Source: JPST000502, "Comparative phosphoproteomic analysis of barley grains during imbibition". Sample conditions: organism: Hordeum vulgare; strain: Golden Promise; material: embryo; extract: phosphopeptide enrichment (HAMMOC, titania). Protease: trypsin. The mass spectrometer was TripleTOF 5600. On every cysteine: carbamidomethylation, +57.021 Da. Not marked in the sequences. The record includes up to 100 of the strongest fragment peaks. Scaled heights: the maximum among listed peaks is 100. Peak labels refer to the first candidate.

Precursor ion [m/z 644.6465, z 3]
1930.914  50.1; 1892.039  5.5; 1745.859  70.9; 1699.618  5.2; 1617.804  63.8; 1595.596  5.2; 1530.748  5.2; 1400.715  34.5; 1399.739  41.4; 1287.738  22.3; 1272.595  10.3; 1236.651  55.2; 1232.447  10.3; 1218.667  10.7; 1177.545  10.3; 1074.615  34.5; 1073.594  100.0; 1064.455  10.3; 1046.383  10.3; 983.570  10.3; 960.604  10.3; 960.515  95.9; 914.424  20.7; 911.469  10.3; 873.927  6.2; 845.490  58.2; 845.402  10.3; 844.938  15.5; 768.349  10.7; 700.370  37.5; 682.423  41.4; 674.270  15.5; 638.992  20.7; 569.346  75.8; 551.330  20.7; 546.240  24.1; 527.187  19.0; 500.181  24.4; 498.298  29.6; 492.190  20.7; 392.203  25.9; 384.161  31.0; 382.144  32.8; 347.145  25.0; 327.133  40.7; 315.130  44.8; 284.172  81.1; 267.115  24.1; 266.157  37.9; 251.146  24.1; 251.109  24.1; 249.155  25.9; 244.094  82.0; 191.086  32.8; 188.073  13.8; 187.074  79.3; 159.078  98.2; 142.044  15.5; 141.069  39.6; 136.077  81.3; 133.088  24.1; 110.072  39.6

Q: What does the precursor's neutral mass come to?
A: 1930.918 Da, found by subtracting 1.00728 from the m/z and multiplying the difference by 3.

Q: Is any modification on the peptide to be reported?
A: None to report.

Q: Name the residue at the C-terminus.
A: Lysine (K)

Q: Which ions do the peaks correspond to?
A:
| m/z | ion |
|---|---|
| 110.072 | imm(H) |
| 136.077 | imm(Y) |
| 159.078 | a2 |
| 187.074 | b2 |
| 244.094 | b3 |
| 284.172 | y2 |
| 315.130 | b4 |
| 327.133 | YY internal |
| 382.144 | SMY internal |
| 498.298 | y4 |
| 551.330 | y5-H2O |
| 569.346 | y5 |
| 682.423 | y6 |
| 700.370 | y11++ |
| 845.490 | y7 |
| 960.515 | y8 |
| 1073.594 | y9 |
| 1218.667 | y10-H2O |
| 1236.651 | y10 |
| 1399.739 | y11 |
| 1530.748 | y12 |
| 1617.804 | y13 |
| 1745.859 | y15 |

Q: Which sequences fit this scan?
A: DAGASMYYIDYIATLHK - 99%